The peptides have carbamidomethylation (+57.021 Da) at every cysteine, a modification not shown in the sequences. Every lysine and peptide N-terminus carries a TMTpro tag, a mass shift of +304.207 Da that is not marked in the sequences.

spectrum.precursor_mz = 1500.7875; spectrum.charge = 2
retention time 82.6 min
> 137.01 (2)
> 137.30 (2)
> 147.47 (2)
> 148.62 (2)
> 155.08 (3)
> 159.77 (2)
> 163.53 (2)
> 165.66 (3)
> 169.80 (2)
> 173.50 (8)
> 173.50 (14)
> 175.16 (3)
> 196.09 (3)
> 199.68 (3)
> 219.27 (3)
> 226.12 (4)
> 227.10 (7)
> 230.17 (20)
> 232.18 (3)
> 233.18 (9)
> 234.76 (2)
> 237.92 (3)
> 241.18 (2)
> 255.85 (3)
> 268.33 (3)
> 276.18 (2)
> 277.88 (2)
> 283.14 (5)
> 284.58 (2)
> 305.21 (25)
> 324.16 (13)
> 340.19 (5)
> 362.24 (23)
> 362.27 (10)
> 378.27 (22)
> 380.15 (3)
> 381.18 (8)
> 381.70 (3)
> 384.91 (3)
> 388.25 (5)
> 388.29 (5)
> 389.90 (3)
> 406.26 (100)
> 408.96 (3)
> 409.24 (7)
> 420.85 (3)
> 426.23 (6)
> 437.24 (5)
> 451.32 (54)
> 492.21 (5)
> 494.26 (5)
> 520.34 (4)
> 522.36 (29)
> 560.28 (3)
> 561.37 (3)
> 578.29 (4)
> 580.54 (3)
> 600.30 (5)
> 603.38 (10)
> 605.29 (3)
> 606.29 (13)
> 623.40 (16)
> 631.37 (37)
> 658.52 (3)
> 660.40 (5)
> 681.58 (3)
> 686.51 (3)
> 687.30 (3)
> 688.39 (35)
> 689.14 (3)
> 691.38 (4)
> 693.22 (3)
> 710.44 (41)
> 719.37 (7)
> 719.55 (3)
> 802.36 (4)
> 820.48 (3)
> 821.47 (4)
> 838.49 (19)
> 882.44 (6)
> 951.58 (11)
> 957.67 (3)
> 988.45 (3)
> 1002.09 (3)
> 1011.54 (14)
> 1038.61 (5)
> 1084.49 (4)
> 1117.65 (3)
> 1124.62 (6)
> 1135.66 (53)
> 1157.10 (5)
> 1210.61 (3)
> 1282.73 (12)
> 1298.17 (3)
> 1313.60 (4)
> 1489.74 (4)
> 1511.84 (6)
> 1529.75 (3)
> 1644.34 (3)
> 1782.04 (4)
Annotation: 451.32 = y1 +K, 522.36 = y2 +A, 623.40 = y3 +T, 710.44 = y4 +S, 838.49 = y5 +Q, 951.58 = y6 +L, 1038.61 = y7 +S, 1135.66 = y8 +P, 1282.73 = y9 +F, 1511.84 = y11 +TQ, 1157.10 = y18++, 1298.17 = y21++ +PQG, 406.26 = b1 +T, 631.37 = b3 +PQ, 688.39 = b4 +G, 1011.54 = b7 +PPE, 1124.62 = b8 +I, 1489.74 = b11 +YSD, 820.48 = y5-H2O, 821.47 = y5-NH3, 1117.65 = y8-H2O, 378.27 = a1, 603.38 = a3, 660.40 = a4, 155.08 = int GP, 226.12 = int PQ, 227.10 = int PE, 283.14 = int PQG, 324.16 = int PPE, 340.19 = int PEI, 381.18 = int GPPE, 426.23 = int PSLQ, 437.24 = int PPEI, 492.21 = int DTQF, 600.30 = int PPEIY, 606.29 = int PQGPPE, 305.21 = whole tag
Possible identities:
#1 TPQGPPEIYSDTQFPSLQSTAK (99%)
Mods: only the fixed ones
Molecular formula: C122[13C]14H212N28[15N]4O43
Error: -4.4 ppm
Intensity explained: 70%
Cleavages seen: 15 of 21
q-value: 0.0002
Neutral mass: 2999.560 Da

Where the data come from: Sampled organism(s): Rattus norvegicus. Peptides were produced with trypsin as the protease. For these measurements the instrument was Orbitrap Fusion and fragmentation was done by HCD.